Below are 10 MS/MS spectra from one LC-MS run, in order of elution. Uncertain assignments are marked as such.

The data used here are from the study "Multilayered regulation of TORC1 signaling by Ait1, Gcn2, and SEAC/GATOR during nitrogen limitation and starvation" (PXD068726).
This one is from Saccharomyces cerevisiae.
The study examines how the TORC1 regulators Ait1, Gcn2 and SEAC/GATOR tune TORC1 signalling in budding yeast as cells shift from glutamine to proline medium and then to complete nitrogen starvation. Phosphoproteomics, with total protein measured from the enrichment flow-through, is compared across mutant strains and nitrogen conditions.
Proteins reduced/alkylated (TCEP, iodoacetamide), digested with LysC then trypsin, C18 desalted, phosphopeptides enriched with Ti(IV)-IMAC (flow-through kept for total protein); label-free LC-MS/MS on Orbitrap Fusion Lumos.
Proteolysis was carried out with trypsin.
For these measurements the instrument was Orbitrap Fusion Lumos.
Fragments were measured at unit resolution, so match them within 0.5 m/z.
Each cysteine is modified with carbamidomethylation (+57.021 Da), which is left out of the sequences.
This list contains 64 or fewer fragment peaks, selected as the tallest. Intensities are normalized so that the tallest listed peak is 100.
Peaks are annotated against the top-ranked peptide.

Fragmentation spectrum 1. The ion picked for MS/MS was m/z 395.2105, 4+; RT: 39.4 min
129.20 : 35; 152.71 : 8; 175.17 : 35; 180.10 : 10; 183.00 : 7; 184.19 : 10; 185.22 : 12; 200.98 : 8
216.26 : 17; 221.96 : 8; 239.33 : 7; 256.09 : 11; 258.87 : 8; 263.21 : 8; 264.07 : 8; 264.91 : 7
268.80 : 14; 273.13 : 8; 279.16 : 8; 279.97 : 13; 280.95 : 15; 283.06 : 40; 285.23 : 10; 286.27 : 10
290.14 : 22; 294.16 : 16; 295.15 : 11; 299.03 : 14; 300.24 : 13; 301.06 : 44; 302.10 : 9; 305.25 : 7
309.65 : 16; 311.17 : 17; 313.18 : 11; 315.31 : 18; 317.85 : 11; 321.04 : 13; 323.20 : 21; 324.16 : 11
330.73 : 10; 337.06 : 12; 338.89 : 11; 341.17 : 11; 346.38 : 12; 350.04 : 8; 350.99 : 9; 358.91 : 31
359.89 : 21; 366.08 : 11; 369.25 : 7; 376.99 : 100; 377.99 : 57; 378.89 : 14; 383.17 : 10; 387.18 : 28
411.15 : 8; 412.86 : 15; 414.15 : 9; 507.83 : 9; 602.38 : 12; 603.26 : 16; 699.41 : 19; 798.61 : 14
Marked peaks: y1 = 175.17 | y2 = 290.14 | y3 = 387.18 | y5 = 602.38 | y6 = 699.41 | b2 = 216.26 | b3 = 383.17 | y2-NH3 = 273.13 | y3-H2O = 369.25 | b3-H3PO4 = 285.23
Peptide: KSS(ph)PATKVPSKPDR - 80% or KSSPAT(ph)KVPSKPDR - 10% or KS(ph)SPATKVPSKPDR - 10%
Neutral mass: 1576.813 Da

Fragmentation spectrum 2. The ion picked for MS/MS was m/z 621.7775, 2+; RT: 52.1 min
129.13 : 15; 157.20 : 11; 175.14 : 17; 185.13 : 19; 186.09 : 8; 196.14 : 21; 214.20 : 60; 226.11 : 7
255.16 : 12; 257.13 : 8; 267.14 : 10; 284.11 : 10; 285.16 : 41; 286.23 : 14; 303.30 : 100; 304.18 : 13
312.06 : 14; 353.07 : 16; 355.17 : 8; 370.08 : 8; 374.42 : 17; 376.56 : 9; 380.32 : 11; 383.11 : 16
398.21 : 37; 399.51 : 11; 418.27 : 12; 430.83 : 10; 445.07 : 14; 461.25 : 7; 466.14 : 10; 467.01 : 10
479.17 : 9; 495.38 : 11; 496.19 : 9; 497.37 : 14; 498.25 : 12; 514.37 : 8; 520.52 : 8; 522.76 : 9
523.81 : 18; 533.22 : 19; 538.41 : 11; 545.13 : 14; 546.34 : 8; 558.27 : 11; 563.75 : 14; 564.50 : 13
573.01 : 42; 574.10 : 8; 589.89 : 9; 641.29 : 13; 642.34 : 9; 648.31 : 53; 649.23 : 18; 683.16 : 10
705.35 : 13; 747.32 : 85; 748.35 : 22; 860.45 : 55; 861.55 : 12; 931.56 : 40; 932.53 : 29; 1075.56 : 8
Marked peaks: y1 = 175.14 | y2 = 303.30 | y3 = 418.27 | y4 = 533.22 | y5 = 648.31 | y6 = 747.32 | y6^2 = 374.42 | y7 = 860.45 | y7^2 = 430.83 | y8 = 931.56 | y10 = 1075.56 | y10^2 = 538.41 | b2 = 255.16 | b3 = 312.06 | b4 = 383.11 | b3-H3PO4 = 214.20 | b4-H3PO4 = 285.16 | b5-H3PO4 = 398.21 | b6-H3PO4 = 497.37 | a3 = 284.11 | a4 = 355.17 | y1-H2O or b2-H3PO4 = 157.20 | prec-H3PO4^2 = 573.01 | y5 M+1 = 649.23 | y6 M+1 = 748.35 | y7 M+1 = 861.55 | y8 M+1 = 932.53
Peptide: S(ph)SGALVDDDKR - 80% or SS(ph)GALVDDDKR - 15%
Neutral mass: 1241.540 Da

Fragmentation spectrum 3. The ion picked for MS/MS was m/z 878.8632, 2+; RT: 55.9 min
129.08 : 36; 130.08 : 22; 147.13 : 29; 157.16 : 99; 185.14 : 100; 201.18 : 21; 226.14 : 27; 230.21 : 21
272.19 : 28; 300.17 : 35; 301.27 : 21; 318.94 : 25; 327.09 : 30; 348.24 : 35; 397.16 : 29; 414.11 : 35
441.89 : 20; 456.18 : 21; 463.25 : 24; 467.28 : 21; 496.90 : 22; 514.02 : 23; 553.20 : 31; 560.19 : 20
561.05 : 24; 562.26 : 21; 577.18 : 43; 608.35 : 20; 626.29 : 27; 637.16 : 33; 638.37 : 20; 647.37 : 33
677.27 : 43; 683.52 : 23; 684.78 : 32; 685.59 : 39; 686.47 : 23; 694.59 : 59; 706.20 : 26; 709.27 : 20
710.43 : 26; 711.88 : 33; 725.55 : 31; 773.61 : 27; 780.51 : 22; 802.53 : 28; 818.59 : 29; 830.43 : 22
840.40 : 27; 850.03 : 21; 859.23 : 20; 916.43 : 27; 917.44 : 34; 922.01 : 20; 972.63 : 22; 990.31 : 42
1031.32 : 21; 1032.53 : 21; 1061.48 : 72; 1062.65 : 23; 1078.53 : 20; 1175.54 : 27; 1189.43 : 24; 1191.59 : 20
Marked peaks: y1 = 147.13 | y3 = 348.24 | y4 = 463.25 | y5 = 577.18 | y6 = 706.20 | y11^2 = 637.16 | b2 = 185.14 | b3 = 272.19 | y1-H2O = 129.08 | y10-H3PO4 = 1061.48 | y11-H3PO4 = 1175.54 | a2 = 157.16 | a5 = 456.18 | y13-H3PO4^2 or y12^2 = 694.59 | y10-H3PO4 M+1 = 1062.65
Peptide: AISPDNAS(ph)TNENDSNK - 55% or AISPDNAST(ph)NENDSNK - 40%
Neutral mass: 1755.712 Da

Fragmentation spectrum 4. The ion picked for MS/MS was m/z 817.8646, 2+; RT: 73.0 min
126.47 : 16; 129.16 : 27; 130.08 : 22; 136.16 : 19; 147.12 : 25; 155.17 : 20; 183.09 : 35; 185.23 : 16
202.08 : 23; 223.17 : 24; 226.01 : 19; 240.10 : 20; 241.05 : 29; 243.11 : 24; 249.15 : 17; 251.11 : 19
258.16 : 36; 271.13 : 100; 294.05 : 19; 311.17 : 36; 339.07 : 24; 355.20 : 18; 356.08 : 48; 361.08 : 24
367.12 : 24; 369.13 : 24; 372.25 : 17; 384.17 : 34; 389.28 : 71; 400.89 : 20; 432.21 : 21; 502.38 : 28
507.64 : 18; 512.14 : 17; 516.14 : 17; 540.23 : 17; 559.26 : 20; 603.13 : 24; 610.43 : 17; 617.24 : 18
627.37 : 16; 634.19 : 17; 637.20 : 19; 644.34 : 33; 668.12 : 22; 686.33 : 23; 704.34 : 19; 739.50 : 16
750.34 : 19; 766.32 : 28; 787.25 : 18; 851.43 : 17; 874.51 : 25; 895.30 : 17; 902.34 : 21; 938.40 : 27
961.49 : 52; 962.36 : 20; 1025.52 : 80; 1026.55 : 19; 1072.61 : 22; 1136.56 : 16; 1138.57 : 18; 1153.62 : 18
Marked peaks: y1 = 147.12 | y3 = 389.28 | y4 = 502.38 | y6 = 750.34 | y7 = 851.43 | y8 = 938.40 | y9 = 1025.52 | y10 = 1153.62 | b2 = 202.08 | b3 = 369.13 | y1-H2O = 129.16 | y2-NH3 = 258.16 | y3-NH3 = 372.25 | y10-NH3 = 1136.56 | b3-H3PO4 = 271.13 | b4-H3PO4 = 384.17 | b7-H3PO4 = 686.33 | b7-H2O = 766.32 | y9 M+1 = 1026.55
Peptide: SNS(ph)LQSSTM(ox)TLNQK - 90% or S(ph)NSLQSSTM(ox)TLNQK - 10%
Calculated mass: 1633.7019 Da
Neutral mass: 1633.715 Da

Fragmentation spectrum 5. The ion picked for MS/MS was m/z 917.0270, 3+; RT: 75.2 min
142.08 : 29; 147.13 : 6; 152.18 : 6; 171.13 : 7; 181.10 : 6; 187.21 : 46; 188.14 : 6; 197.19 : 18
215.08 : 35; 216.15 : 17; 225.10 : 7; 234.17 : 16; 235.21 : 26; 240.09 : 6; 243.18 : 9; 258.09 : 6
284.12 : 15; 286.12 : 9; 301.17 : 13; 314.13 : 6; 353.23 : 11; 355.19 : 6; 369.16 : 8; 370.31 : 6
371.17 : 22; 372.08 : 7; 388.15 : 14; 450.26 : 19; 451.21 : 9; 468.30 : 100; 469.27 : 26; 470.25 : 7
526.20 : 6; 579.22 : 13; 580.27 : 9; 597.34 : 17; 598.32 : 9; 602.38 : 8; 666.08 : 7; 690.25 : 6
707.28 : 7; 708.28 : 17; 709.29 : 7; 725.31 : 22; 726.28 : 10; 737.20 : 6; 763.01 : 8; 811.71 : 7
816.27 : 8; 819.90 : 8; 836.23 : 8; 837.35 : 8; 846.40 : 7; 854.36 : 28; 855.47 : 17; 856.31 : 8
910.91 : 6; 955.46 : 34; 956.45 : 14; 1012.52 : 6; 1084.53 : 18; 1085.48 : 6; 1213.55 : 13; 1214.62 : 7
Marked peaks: y1 = 147.13 | y2 = 234.17 | y3 = 371.17 | y4 = 468.30 | y5 = 597.34 | y6 = 725.31 | y7 = 854.36 | y8 = 955.46 | y9 = 1084.53 | y10 = 1213.55 | b2 = 215.08 | b6 = 602.38 | y3-H2O = 353.23 | y4-H2O = 450.26 | y6-H2O = 707.28 | y6-NH3 = 708.28 | y7-NH3 = 837.35 | b2-H2O = 197.19 | b3-H2O = 284.12 | b10-H2O = 1012.52 | a2 = 187.21 | b12-H3PO4^2 or y5-H2O = 579.22 | y3 M+1 = 372.08 | y6-NH3 M+1 = 709.29 | y6 M+1 = 726.28 | y7 M+1 = 855.47 | y8 M+1 = 956.45 | y9 M+1 = 1085.48 | y10 M+1 = 1214.62
Peptide: ITSQGDLEADGS(ph)S(ph)DEETEQEPHSK - 80% or ITS(ph)QGDLEADGS(ph)SDEETEQEPHSK - 10%
Neutral mass: 2748.059 Da

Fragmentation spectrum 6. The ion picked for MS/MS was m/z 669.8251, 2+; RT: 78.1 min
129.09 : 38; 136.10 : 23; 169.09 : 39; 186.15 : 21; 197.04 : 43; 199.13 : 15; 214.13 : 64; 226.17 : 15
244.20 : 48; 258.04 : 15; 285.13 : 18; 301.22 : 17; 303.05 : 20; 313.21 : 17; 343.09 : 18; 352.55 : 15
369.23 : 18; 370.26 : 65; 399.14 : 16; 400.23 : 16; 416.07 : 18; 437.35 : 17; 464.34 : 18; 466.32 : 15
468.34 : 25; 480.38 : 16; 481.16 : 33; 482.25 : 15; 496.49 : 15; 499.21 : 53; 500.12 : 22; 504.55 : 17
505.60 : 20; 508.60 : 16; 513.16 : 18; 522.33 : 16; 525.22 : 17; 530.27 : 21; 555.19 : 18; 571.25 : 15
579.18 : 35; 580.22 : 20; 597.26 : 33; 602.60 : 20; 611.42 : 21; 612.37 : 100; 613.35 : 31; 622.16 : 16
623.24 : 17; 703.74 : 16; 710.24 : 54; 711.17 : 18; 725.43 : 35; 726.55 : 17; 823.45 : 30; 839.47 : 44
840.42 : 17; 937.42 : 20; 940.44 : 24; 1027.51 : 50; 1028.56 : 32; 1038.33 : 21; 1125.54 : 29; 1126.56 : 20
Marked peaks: y2 = 244.20 | y4 = 468.34 | y5 = 597.26 | y6 = 710.24 | y7 = 823.45 | y8 = 937.42 | y10 = 1125.54 | b2 = 214.13 | b3 = 301.22 | y1-H2O = 129.09 | y2-H2O = 226.17 | y3-H3PO4 = 313.21 | y4-H3PO4 = 370.26 | y6-H3PO4 = 612.37 | y7-H3PO4 = 725.43 | y8-H3PO4 = 839.47 | y10-H3PO4 = 1027.51 | b2-NH3 = 197.04 | a2 = 186.15 | b5-NH3 or y5-H3PO4 = 499.21 | b6-H2O or y11-H2O^2 = 611.42 | y6-H3PO4 M+1 = 613.35 | y6 M+1 = 711.17 | y7-H3PO4 M+1 = 726.55 | y8-H3PO4 M+1 = 840.42 | y10-H3PO4 M+1 = 1028.56 | y10 M+1 = 1126.56
Peptide: VNSTNIIEGS(ph)PK - 99%
Calculated mass: 1337.6228 Da
Neutral mass: 1337.636 Da

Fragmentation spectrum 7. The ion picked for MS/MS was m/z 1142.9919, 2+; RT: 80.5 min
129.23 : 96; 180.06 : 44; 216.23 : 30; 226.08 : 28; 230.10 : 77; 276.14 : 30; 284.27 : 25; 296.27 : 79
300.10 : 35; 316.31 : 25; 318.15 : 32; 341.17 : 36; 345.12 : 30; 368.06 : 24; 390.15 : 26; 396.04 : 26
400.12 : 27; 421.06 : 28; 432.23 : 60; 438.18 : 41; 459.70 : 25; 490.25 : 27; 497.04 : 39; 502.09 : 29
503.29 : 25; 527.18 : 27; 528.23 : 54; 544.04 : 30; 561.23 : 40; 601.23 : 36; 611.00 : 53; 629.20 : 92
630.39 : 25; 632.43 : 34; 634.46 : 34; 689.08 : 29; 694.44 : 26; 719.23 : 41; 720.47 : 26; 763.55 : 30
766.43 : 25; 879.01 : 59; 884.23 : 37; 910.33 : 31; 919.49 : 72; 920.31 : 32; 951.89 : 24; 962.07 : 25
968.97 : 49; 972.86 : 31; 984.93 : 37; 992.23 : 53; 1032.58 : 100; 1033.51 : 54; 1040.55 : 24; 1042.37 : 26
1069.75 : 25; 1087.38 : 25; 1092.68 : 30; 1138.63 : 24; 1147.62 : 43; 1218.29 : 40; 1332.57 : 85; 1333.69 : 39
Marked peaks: y2 = 276.14 | y3 = 390.15 | y4 = 503.29 | y5 = 632.43 | y8 = 919.49 | y9 = 1032.58 | y10 = 1147.62 | y12 = 1332.57 | b2 = 230.10 | b3 = 345.12 | b4 = 432.23 | y17-H2O^2 = 962.07 | b6-H3PO4 = 629.20 | b10-H3PO4 = 1040.55 | b6-H3PO4 M+1 = 630.39 | y8 M+1 = 920.31 | y9 M+1 = 1033.51 | y12 M+1 = 1333.69
Peptide: NDDSKS(ph)PENADIAESEINTR - 95% or NDDS(ph)KSPENADIAESEINTR - 5%
Calculated mass: 2283.9492 Da
Neutral mass: 2283.969 Da

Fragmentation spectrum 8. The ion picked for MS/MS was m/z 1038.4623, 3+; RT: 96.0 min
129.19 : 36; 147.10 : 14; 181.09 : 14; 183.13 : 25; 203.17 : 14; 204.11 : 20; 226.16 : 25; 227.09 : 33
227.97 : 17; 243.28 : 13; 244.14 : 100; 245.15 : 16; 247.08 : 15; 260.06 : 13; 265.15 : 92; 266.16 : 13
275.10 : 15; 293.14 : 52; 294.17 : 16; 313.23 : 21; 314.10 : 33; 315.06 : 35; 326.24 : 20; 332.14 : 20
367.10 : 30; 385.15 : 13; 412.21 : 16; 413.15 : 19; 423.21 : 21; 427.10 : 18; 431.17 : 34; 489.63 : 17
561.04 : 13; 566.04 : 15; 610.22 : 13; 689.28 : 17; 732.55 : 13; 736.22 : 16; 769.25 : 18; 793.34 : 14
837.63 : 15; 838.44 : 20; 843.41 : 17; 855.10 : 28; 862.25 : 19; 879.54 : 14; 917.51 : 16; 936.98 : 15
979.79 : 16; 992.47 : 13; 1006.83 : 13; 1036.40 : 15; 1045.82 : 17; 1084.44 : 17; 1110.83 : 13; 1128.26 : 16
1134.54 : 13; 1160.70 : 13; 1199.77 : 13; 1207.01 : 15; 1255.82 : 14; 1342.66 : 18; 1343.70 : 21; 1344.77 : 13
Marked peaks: y1 = 147.10 | y2 = 204.11 | y3 = 332.14 | y4 = 431.17 | y6 = 689.28 | y10 = 1160.70 | y17^2 = 1006.83 | b2 = 244.14 | b15^2 = 837.63 | y1-H2O = 129.19 | y3-NH3 = 315.06 | b2-NH3 = 227.09 | b4-H2O = 412.21 | b10-H2O = 1084.44 | y3-H2O or b3-NH3 = 314.10 | b4-NH3 or y4-H2O = 413.15
Peptide: QDSVANNEEDVTENKS(ph)IEDVQEEVQGK - 55% or QDS(ph)VANNEEDVTENKSIEDVQEEVQGK - 30% or QDSVANNEEDVT(ph)ENKSIEDVQEEVQGK - 15%
Neutral mass: 3112.365 Da

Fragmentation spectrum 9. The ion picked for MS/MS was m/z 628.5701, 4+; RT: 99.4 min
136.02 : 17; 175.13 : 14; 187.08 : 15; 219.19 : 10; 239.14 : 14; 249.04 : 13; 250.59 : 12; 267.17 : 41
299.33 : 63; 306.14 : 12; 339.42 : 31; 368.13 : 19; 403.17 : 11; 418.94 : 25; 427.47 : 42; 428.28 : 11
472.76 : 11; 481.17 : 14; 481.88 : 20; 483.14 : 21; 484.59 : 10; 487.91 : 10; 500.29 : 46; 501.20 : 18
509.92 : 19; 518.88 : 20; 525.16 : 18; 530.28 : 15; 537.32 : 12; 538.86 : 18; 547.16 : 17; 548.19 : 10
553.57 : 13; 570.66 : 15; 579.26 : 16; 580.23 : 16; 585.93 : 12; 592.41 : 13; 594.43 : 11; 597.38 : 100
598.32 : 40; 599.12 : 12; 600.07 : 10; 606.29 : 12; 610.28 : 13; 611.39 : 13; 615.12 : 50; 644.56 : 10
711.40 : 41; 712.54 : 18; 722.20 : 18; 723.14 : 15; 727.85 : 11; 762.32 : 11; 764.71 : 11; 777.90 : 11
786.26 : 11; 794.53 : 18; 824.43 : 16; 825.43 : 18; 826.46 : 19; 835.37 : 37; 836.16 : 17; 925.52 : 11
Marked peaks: y1 = 175.13 | y3 = 403.17 | y4 = 500.29 | y5 = 597.38 | y5^2 = 299.33 | y6 = 711.40 | y7 = 824.43 | y8 = 925.52 | b2 = 267.17 | b3 = 368.13 | b11-H3PO4^2 = 615.12 | b14-H2O^2 = 835.37 | a2 = 239.14 | imm. Y = 136.02 | y4 M+1 = 501.20 | y5 M+1 = 598.32
Peptide: HETPLNIRPTS(ph)PYTLNPPVER - 70% or HETPLNIRPT(ph)SPYTLNPPVER - 10% or HETPLNIRPTSPY(ph)TLNPPVER - 10% or HET(ph)PLNIRPTSPYTLNPPVER - 5%
Neutral mass: 2510.251 Da

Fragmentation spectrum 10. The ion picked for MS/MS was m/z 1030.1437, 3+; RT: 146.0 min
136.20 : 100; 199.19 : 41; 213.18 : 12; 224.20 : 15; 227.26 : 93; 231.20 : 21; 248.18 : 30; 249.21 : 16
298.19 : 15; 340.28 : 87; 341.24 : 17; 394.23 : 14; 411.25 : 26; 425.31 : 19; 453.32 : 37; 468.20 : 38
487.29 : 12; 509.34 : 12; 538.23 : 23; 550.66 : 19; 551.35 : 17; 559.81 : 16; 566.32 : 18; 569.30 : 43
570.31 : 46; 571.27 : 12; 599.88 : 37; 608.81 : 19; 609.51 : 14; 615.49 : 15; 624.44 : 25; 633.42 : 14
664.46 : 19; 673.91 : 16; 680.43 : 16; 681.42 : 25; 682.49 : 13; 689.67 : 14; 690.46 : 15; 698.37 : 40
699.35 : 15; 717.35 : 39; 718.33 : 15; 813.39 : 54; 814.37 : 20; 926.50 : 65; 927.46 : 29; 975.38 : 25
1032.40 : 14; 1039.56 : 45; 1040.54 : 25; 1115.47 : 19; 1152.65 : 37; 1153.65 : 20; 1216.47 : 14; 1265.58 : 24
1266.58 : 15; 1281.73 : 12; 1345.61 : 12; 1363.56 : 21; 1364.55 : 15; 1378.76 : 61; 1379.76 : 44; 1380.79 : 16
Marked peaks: y2 = 248.18 | y3 = 411.25 | y4 = 468.20 | y5 = 569.30 | y6 = 698.37 | y7 = 813.39 | y8 = 926.50 | y9 = 1039.56 | y10 = 1152.65 | y11 = 1281.73 | y12 = 1378.76 | b4 = 487.29 | b7 = 975.38 | b8 = 1032.40 | b11 = 1363.56 | y2-NH3 = 231.20 | y3-NH3 = 394.23 | y5-H2O = 551.35 | y6-H2O = 680.43 | b5-H3PO4 = 570.31 | b6-H3PO4 = 717.35 | b9-H2O = 1115.47 | b10-H2O = 1216.47 | b11-H3PO4 = 1265.58 | b11-H2O = 1345.61 | b11-H3PO4^2 = 633.42 | imm. Y = 136.20 | b5-H3PO4 M+1 = 571.27 | y6 M+1 = 699.35 | b6-H3PO4 M+1 = 718.33 | y7 M+1 = 814.37 | y8 M+1 = 927.46 | y9 M+1 = 1040.54 | y10 M+1 = 1153.65 | b11-H3PO4 M+1 = 1266.58 | b11 M+1 = 1364.55 | y12 M+1 = 1379.76
Peptide: DRTNT(ph)FCGTTEYLAPELLLDETGYTK - 60% or DRT(ph)NTFCGTTEYLAPELLLDETGYTK - 30% or DRTNTFCGT(ph)TEYLAPELLLDETGYTK - 5%
Neutral mass: 3087.409 Da